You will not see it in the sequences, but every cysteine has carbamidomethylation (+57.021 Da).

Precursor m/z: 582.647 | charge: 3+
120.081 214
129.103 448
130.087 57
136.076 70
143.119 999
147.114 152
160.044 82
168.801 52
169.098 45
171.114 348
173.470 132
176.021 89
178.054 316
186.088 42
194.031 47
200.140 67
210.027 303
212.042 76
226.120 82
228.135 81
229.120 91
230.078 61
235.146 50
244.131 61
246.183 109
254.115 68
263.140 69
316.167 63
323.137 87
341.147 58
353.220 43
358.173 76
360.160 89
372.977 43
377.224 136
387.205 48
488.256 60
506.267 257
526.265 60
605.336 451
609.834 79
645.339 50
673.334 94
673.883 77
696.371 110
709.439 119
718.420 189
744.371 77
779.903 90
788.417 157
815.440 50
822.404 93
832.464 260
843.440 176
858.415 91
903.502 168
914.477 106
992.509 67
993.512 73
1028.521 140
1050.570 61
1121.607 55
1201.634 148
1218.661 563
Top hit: AVNDKPAFANLVEMVK (0.99)
Mods: none
Elemental formula: C78H128N20O23S
Monoisotopic mass: 1744.9182 Da
Bonds covered: 13 of 15
Protein match: Large ribosomal subunit protein bL20 (rplT, Q1Q3Z8)
Species: Kuenenia stuttgartiensis
Precursor neutral mass: 1744.919 Da
Order taken from the database: A1-V2, N3-D4
Assignments:
| m/z | ion |
|---|---|
| 143.119 | a2 |
| 1218.661 | y11 |
| 605.336 | y5 |
| 129.103 | y1-H2O |
| 171.114 | b2 |
| 832.464 | y7 |
| 506.267 | y4 |
| 120.081 | F immonium |
| 718.420 | y6 |
| 843.440 | b8 |
| 903.502 | y8 |
| 788.417 | y14++ |
| 147.114 | y1 |
| 1201.634 | y11-NH3 |
| 1028.521 | b10 |
| 377.224 | y3 |
| 696.371 | b7 |
| 246.183 | y2 |
| 914.477 | b9 |
| 229.120 | int(VE) |
| 779.903 | y14-NH3++ |
| 360.160 | int(VEM) |
| 228.135 | int(NL) |
| 609.834 | y11++ |
| 673.883 | y12++ |
| 358.173 | int(NDK) |
| 200.140 | int(NL-CO) |
| 316.167 | int(PAF) |
| 1050.570 | y9 |
| 230.078 | int(ND) |
| 244.131 | int(DK) |
| 488.256 | y4-H2O |
| 130.087 | y1-NH3 |
| 1121.607 | y10 |
| 815.440 | y7-NH3 |
| 387.205 | int(PAFA) |
| 169.098 | int(PA) |
| 186.088 | int(AN) |

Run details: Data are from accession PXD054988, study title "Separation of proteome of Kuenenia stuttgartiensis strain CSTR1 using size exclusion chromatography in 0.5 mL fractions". The sample was taken from Candidatus Kuenenia stuttgartensis. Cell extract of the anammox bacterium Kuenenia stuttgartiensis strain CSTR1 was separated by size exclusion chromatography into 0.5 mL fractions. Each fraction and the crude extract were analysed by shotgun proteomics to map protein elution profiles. Sample details: run type: fraction series; strain: CSTR1; material: cell extract; extract: size exclusion fraction F4 (0.5 mL); fraction: F4. Proteins were proteolysed with trypsin. Instrument used: Orbitrap Fusion. Fragmentation used: HCD.